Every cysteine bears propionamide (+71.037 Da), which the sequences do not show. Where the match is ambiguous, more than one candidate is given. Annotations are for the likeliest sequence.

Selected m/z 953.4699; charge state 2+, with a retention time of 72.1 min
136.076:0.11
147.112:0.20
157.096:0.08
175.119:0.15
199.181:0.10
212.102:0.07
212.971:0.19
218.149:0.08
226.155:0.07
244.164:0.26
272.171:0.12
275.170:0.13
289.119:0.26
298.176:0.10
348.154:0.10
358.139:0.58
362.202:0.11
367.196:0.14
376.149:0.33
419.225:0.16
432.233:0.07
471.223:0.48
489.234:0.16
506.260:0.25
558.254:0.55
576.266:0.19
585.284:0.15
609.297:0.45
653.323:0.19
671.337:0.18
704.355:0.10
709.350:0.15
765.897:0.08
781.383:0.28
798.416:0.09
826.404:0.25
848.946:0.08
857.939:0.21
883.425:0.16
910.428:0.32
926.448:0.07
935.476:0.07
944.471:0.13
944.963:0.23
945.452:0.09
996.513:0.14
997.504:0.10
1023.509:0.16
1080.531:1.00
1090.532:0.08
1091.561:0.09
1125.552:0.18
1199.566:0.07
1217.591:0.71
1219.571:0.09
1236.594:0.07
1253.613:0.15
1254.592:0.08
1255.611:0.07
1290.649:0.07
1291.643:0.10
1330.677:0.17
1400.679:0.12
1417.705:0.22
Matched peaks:
147.112: y1
218.149: y2
275.170: y3
362.202: y4
419.225: y5
506.260: y6
653.323: y7
781.383: y9
910.428: y10
1023.509: y11
1080.531: y12
1217.591: y13
609.297: y13 2+
1330.677: y14
1417.705: y15
709.350: y15 2+
765.897: y16 2+
857.939: y18 2+
289.119: b2
376.149: b3
489.234: b4
576.266: b5
826.404: b7
883.425: b8
996.513: b9
1125.552: b10
1253.613: b12
1400.679: b13
1199.566: y13-H2O
358.139: b3-H2O
471.223: b4-H2O
558.254: b5-H2O
671.337: b6-H2O
348.154: a3
798.416: a7
944.471: precursor-H2O 2+
944.963: precursor-NH3 2+
298.176: int PSL
136.076: imm Y
Best candidate: (fo)-YPSLSLHGIEGAFSGSGAK, probable, 90%
PTMs: formylation on the N-terminus
Precursor error: -0.8 ppm
Cleavages seen: 17 of 18
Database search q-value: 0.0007
From protein: Cytosolic non-specific dipeptidase (CNDP2, Q3ZC84)
Protein's organism: Bos taurus
Precursor neutral mass: 1904.925 Da

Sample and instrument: The analysed material came from Bos taurus. Recorded for this sample: strain: German Holstein; material: kidney cortex and medulla; medium: total mixed ration, 15% crude protein. The digestion used trypsin. Instrument = Q Exactive HF.